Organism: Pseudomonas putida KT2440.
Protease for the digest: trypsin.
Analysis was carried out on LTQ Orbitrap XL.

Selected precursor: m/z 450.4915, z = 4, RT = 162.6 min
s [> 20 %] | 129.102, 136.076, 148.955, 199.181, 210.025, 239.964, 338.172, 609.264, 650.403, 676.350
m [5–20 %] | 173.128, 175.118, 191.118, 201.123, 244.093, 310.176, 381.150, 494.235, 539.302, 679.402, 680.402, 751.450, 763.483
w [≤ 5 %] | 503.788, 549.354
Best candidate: HGDALDLADQITVFKR (prob. 99%)
Molecular formula: C79H127N23O25 | Error: -0.3 ppm | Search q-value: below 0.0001 | Taxon: Pseudomonas putida | Precursor neutral mass: 1797.937 Da
Fragment matches:
- 175.118: y1
- 549.354: y4
- 650.403: y5
- 763.483: y6
- 503.788: y8(2+)
- 539.302: y9(2+)
- 381.150: b4
- 494.235: b5
- 609.264: b6
- 244.093: int GDA